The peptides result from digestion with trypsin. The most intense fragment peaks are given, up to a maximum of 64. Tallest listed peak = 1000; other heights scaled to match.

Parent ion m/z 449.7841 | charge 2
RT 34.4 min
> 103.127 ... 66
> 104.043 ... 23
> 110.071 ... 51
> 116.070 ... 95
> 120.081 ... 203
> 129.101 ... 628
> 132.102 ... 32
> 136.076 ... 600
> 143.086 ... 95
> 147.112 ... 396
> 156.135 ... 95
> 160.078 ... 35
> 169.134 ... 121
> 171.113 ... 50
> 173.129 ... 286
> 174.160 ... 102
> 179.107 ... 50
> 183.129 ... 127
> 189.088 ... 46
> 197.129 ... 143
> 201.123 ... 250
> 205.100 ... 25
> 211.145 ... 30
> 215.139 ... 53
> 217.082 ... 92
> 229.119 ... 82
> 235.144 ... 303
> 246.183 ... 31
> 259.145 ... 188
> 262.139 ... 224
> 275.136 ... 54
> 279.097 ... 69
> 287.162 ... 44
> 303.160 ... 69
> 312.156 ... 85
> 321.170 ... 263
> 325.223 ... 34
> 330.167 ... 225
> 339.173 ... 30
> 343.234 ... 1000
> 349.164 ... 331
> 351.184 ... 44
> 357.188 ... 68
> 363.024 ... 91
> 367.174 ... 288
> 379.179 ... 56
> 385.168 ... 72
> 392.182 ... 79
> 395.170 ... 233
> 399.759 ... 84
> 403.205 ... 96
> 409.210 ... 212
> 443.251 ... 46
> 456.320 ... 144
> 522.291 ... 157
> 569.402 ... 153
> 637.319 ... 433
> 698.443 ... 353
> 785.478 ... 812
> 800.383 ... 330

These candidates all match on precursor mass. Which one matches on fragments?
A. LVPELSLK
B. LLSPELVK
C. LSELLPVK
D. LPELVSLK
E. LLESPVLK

LSELLPVK, choice C.

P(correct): 99%
Matched peaks: 147.112 [y1]; 246.183 [y2]; 343.234 [y3]; 456.320 [y4]; 569.402 [y5]; 698.443 [y6]; 785.478 [y7]; 201.123 [b2]; 330.167 [b3]; 443.251 [b4]; 129.101 [y1-18]; 325.223 [y3-18]; 312.156 [b3-18]; 173.129 [a2]
Likely also present: VYDLFDK, 2+, precursor 450.23. Ions: 262.139 [y2]; 409.210 [y3]; 522.291 [y4]; 637.319 [y5]; 800.383 [y6]